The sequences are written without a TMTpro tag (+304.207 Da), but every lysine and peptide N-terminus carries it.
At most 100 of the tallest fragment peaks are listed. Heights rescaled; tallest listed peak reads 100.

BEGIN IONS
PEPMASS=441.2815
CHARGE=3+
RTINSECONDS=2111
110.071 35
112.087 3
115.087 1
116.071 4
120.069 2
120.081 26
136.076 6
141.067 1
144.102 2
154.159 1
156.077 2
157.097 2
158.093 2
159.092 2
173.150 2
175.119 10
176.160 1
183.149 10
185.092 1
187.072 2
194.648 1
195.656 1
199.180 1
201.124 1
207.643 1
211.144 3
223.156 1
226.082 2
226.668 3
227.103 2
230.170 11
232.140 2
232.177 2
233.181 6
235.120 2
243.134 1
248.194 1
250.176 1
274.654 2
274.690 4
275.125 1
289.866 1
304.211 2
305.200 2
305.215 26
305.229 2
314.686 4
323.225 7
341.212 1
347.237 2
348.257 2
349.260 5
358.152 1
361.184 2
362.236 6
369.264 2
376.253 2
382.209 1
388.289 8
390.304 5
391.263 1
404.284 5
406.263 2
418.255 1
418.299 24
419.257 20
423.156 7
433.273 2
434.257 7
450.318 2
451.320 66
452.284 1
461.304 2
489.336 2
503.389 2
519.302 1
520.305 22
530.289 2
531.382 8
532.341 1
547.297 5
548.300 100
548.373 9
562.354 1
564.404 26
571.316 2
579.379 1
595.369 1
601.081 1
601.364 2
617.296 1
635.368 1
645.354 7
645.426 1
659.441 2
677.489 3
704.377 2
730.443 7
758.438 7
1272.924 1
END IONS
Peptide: GGEPLLK (near certain)
Modifications: only the fixed ones | Molecular formula: C48[13C]14H106N10[15N]4O16 | Calculated mass: 1320.8262 Da | Precursor error: -2.7 ppm | Share of listed intensity explained: 51% | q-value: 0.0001 | Source protein: Neprilysin (MME, P08473) | Organism: Homo sapiens | Order not shown by the fragments: none
Explained peaks: 183.149 is int. PL-CO, 187.072 is int. GE, 211.144 is int. PL, 227.103 is int. EP, 305.215 is tag ion, 362.236 is b1, 391.263 is a2, 419.257 is b2, 451.320 is y1, 520.305 is a3, 530.289 is b3-H2O, 548.300 is b3, 564.404 is y2, 645.354 is b4, 677.489 is y3, 730.443 is a5, 758.438 is b5

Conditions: The sample is from Homo sapiens. Sample details: strain: LNCaP; material: nuclear lysate. Cleaved with trypsin. Peptides were fragmented with HCD and the spectra were recorded on Orbitrap Exploris 480.